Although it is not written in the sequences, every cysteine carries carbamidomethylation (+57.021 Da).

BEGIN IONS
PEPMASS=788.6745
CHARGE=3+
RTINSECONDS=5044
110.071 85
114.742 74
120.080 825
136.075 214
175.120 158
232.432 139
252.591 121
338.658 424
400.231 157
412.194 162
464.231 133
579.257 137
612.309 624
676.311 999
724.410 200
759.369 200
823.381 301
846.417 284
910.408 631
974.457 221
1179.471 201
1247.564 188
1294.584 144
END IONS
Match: TGNSLFEEGEDFQSFPDM[Oxidation]AAR, probability 90%
Calculated mass: 2363.0012 Da
Mass error: +0.2 ppm
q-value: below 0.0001
Protein match: Transmembrane protein (TGME49_222300, S8GU09)
Position in protein: 272-292
Precursor neutral mass: 2363.002 Da
Order not shown by the fragments: T1-Q13, M18-A20
Assigned peaks: 120.080 (imm(F)) | 175.120 (y1) | 338.658 (y6^2) | 400.231 (y4-64) | 412.194 (y7^2) | 464.231 (y4) | 579.257 (y5) | 612.309 (y6-64) | 676.311 (y6) | 823.381 (y7) | 846.417 (y8-64) | 910.408 (y8)

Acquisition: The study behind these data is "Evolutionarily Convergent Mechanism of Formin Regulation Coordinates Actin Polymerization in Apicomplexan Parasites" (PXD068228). The specimen is from Toxoplasma gondii ME49. Sample conditions: strain: ME49; extract: in-gel tryptic digest. For digestion, trypsin was used. The instrument used was Orbitrap Eclipse.